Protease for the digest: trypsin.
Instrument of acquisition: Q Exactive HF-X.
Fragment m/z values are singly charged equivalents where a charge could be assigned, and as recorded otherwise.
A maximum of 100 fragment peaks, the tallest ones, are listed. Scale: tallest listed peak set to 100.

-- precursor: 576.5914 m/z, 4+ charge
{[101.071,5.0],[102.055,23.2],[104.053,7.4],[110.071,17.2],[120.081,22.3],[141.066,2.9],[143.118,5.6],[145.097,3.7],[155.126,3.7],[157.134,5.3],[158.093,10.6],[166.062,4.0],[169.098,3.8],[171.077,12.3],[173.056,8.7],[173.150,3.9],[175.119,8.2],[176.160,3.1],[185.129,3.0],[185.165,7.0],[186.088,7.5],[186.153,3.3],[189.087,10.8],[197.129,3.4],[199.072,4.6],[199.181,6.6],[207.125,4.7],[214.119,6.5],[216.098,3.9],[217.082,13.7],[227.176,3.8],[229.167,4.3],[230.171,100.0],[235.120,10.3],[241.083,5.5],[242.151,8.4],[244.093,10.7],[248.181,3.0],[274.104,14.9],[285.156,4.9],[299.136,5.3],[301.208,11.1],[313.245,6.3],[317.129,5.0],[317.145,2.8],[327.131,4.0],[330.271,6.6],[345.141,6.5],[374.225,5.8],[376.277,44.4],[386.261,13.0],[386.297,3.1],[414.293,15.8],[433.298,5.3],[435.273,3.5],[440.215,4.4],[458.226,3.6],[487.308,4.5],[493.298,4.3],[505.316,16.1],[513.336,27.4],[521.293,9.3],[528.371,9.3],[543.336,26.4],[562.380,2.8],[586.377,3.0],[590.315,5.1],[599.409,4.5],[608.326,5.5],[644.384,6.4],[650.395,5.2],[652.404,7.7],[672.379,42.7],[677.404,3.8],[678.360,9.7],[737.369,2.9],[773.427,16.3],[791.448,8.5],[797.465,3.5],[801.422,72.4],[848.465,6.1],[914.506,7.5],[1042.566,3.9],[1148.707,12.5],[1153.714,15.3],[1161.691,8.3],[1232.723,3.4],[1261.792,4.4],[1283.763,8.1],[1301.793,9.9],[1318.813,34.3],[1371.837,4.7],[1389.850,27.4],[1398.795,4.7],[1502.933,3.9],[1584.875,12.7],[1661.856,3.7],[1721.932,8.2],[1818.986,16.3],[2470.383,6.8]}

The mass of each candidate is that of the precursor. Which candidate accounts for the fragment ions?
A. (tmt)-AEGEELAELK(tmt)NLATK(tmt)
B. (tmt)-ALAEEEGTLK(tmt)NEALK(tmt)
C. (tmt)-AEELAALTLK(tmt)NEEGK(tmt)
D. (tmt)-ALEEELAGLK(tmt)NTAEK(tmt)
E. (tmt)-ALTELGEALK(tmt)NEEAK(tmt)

D, i.e. (tmt)-ALEEELAGLK(tmt)NTAEK(tmt). How many b and y ions match? 2 for A, 4 for B, 4 for C, 16 for D and 4 for E.

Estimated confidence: 99%
Peaks accounted for:
102.055: imm(E)
230.171: tag ion
242.151: int LAG
301.208: b1
376.277: y1
386.297: a2
414.293: b2
487.308: y2-H2O
505.316: y2
528.371: int GLK(tmt)
543.336: b3
599.409: int AGLK(tmt)
644.384: a4
672.379: b4
677.404: y4
773.427: a5
791.448: y5
801.422: b5
914.506: b6
1042.566: b8
1148.707: y6
1261.792: y7
1301.793: y8-NH3
1318.813: y8
1371.837: y9-H2O
1389.850: y9
1502.933: y10